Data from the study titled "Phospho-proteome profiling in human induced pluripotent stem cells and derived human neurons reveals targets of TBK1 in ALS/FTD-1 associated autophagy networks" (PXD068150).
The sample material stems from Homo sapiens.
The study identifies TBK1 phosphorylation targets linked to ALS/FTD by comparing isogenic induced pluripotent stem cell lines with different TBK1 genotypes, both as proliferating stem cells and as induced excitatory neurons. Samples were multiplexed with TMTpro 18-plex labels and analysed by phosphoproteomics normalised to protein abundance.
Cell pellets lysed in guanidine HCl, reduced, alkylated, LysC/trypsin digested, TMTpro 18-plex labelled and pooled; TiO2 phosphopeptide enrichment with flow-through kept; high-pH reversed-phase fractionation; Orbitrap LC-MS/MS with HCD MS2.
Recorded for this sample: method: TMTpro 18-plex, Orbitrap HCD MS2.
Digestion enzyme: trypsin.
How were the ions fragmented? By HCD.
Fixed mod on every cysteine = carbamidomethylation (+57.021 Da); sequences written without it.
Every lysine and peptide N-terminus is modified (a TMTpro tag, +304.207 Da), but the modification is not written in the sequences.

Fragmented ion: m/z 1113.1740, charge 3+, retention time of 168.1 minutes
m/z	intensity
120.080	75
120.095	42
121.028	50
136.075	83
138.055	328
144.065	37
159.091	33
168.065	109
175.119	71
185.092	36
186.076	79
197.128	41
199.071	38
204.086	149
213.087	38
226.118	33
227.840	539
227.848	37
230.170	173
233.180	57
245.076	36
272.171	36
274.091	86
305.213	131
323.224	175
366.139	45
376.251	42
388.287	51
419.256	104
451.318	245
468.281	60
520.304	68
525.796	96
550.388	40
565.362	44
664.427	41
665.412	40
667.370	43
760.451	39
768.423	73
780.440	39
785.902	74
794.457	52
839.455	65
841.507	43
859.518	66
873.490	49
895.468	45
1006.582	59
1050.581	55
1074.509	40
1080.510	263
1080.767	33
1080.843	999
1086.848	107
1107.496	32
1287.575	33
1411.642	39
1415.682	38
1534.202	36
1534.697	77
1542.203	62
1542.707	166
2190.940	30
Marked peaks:
y1 451.318
y2 565.362
y3 664.427
y5(2+) 468.281
y6 1050.581
y6(2+) 525.796
y10(2+) 785.902
b1 419.256
b2 520.304
b3 667.370
b4 768.423
b5 839.455
p-H3PO4(3+) 1080.510
p-NH3(3+) 1107.496
imm. F 120.080
imm. Y 136.075
imm. W 159.091
whole tag 305.213
Top hit: NTFTAWS[+79.9663]DEESDYEIDDRDVNK [tentative]; else NTFTAWSDEES[+79.9663]DYEIDDRDVNK [tentative]
Localization is not certain.
Protein: La-related protein 1 (LARP1, Q6PKG0)
Protein's organism: Homo sapiens
Measured neutral mass: 3336.500 Da